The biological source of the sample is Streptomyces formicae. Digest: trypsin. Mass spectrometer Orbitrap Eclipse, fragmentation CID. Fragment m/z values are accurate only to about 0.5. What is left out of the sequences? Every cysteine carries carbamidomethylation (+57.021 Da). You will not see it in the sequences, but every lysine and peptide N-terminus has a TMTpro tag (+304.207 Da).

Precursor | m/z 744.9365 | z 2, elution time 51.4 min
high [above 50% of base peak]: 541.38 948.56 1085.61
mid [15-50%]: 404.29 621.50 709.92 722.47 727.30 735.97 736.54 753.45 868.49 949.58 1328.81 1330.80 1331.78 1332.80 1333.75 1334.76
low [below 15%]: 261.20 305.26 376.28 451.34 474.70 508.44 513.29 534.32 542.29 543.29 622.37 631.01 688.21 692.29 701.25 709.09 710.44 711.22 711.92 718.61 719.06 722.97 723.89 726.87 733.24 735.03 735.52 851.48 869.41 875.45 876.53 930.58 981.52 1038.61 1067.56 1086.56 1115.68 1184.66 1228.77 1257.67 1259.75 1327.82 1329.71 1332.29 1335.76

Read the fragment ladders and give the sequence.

The precursor has m/z 744.9365 and charge 2+, which gives a neutral mass of 1487.858 Da.

y series, C-terminal end first, starting from the mass of water plus a proton (19.018):
y1 451.34: +432.32 = K(+304.21)
y2 508.44: +57.10 = G
y3 621.50: +113.06 = L/I
y5 851.48: +229.98 = possibly D + D, or E + T, or M + V
y6 948.56: +97.08 = P
y7 1085.61: +137.05 = H
From the last y ion to the intact peptide (MH+): 403.26 = V with the terminal +304.21

b series read N-terminus first; origin at a proton (1.007):
b1 404.29: +403.28 = V with the terminal +304.21
b2 541.38: +137.09 = H
b4 753.45: +212.07 = possibly D + P, or L/I + V
b5 868.49: +115.04 = D
b6 981.52: +113.03 = L/I
b7 1038.61: +57.09 = G
Gap from the last b ion to MH+ - H2O: 432.25 = K(+304.21)

Joining the ladders at b 753.45 and y 851.48: 115.06 = D

The match is VHPDDLGK (calculated mass 1487.859 Da). These steps cannot tell L from I.

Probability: 0.99
Fragment annotation:
* 376.28 = a1
* 404.29 = b1
* 451.34 = y1
* 474.70 = y6++
* 508.44 = y2
* 513.29 = a2
* 534.32 = y7-H2O++
* 541.38 = b2
* 542.29 = b2 iso1
* 543.29 = y7++
* 621.50 = y3
* 622.37 = y3 iso1
* 718.61 = y4-H2O
* 735.52 = b4-H2O
* 735.97 = p-H2O++
* 753.45 = b4
* 851.48 = y5
* 868.49 = b5
* 869.41 = b5 iso1
* 930.58 = y6-H2O
* 948.56 = y6
* 949.58 = y6 iso1
* 981.52 = b6
* 1038.61 = b7
* 1067.56 = y7-H2O
* 1085.61 = y7
* 1086.56 = y7 iso1